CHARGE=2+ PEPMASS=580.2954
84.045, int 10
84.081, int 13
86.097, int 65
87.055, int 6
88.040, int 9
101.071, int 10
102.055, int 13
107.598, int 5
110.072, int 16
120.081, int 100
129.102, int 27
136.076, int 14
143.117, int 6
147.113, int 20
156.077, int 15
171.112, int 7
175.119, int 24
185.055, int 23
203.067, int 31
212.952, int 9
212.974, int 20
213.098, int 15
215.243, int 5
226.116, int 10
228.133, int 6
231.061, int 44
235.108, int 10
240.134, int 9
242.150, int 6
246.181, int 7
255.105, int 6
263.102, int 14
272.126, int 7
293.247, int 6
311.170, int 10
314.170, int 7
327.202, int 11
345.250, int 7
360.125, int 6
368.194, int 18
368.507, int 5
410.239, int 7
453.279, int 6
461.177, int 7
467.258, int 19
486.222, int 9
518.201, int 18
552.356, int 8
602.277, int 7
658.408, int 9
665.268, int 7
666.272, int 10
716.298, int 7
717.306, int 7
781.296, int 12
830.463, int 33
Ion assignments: 147.11 is y1, 246.18 is y2, 345.25 is y3, 658.41 is y6, 830.46 is y8, 231.06 is b2, 129.10 is y1-H2O, 88.04 is a1, 203.07 is a2, 84.08 is immonium K-NH3
Matches: {"DDVGDVDVVVK": "confident, 99%"}
Modified residues: none | Calculated monoisotopic mass: 1158.5768 Da | Mass error: -0.5 ppm | Intensity explained: 24% | Bonds covered: 6 of 10

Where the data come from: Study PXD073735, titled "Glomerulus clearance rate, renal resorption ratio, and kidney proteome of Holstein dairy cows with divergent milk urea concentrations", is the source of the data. The sample was taken from Bos taurus. Sample details: strain: German Holstein; material: kidney cortex and medulla; medium: total mixed ration, 15% crude protein. Cleavage enzyme: trypsin. Data were collected on Q Exactive HF.